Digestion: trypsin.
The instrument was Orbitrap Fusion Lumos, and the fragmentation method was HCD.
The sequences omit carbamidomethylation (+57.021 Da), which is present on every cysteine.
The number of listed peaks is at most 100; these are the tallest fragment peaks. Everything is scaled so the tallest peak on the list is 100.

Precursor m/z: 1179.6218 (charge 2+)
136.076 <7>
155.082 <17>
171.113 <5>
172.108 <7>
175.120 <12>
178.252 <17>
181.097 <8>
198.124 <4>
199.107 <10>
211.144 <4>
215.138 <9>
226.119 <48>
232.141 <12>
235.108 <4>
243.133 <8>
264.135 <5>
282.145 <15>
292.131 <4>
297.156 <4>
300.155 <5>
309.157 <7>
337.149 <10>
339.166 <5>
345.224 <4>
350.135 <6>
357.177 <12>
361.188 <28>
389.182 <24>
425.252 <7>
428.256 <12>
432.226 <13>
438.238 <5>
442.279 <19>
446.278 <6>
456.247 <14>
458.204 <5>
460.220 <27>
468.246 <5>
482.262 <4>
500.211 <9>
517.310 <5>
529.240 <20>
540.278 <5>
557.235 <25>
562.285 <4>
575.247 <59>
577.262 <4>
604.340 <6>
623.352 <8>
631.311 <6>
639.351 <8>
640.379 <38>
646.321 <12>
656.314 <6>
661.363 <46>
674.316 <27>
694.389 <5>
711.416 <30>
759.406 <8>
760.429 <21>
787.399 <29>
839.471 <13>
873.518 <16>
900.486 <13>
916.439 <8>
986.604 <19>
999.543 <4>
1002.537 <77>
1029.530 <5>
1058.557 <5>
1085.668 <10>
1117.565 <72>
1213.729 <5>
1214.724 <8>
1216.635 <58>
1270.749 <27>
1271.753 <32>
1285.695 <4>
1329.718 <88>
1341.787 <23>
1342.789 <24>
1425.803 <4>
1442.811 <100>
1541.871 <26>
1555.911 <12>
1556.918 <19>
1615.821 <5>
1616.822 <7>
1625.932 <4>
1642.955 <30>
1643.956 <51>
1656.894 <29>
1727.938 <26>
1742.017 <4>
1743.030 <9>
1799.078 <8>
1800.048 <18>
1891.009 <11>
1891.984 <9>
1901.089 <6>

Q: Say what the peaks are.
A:
136.076  Imm-Y
155.082  internal PG
171.113  internal LG
175.120  y1
181.097  internal PT-H2O
199.107  internal PT
211.144  internal PL
215.138  a2
226.119  internal PGA
232.141  y2
235.108  internal AY
243.133  b2
264.135  internal YQ-CO
292.131  internal YQ
297.156  internal QAP
345.224  y3
350.135  internal YAD
389.182  internal PGAY
425.252  y4-NH3
442.279  y4
460.220  internal YQAP
468.246  b5
575.247  internal PGAYAD
623.352  y6-NH3
631.311  b6
640.379  y6
694.389  y7-NH3
711.416  y7
839.471  y8
916.439  b9
1002.537  y9
1029.530  b10
1058.557  y20^2+
1117.565  y10
1216.635  y11
1329.718  y12
1442.811  y13
1541.871  y14
1656.894  y15
1727.938  y16
1891.009  y17

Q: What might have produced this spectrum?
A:
* LEPGAYADVILVDYQAPTPLGR (99%)